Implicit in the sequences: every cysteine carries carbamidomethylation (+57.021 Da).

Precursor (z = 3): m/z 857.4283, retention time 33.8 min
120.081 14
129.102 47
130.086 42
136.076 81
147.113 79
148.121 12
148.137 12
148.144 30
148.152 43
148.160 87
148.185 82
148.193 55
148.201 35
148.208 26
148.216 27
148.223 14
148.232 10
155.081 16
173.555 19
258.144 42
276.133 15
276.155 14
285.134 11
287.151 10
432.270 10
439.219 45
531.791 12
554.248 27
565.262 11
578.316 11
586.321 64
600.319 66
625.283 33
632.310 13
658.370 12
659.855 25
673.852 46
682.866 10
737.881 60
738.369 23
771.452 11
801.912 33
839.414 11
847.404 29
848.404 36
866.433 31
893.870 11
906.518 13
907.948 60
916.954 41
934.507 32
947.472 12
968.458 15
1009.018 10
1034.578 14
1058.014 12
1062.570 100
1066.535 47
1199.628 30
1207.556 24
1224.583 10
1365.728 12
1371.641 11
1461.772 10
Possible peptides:
1) KFRPELYQHFQQETIADYEK: 99%
Chemical formula: C118H172N30O35 | Theoretical neutral mass: 2569.2601 Da | Error: +1.1 ppm | Matched intensity: 62% | Cleavages seen: 16 of 19 | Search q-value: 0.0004 | Measured neutral mass: 2569.263 Da
Peaks accounted for:
120.081 14 immonium F
129.102 47 y1-H2O
130.086 42 y1-NH3
136.076 81 immonium Y
147.113 79 y1
148.121 12 ?
148.137 12 ?
148.144 30 ?
148.152 43 ?
148.160 87 ?
148.185 82 ?
148.193 55 ?
148.201 35 ?
148.208 26 ?
148.216 27 ?
148.223 14 ?
148.232 10 ?
155.081 16 ?
173.555 19 ?
258.144 42 y2-H2O
276.133 15 int. FQ
276.155 14 y2
285.134 11 int. HF
287.151 10 ?
432.270 10 b3
439.219 45 y3
531.791 12 b8++
554.248 27 y4
565.262 11 ?
578.316 11 ?
586.321 64 ?
600.319 66 b9++
625.283 33 y5
632.310 13 ?
658.370 12 b5
659.855 25 ?
673.852 46 b10++
682.866 10 ?
737.881 60 b11++
738.369 23 y6
771.452 11 b6
801.912 33 b12++
839.414 11 y7
847.404 29 ?
848.404 36 ?
866.433 31 b13++
893.870 11 ?
906.518 13 a7
907.948 60 b14-H2O++
916.954 41 b14++
934.507 32 b7
947.472 12 ?
968.458 15 y8
1009.018 10 b16++
1034.578 14 a8
1058.014 12 b17-NH3++
1062.570 100 b8
1066.535 47 b17++
1199.628 30 b9
1207.556 24 y10-NH3
1224.583 10 y10
1365.728 12 ?
1371.641 11 y11
1461.772 10 ?

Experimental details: Protein digestion was performed with trypsin. Run on Orbitrap Fusion.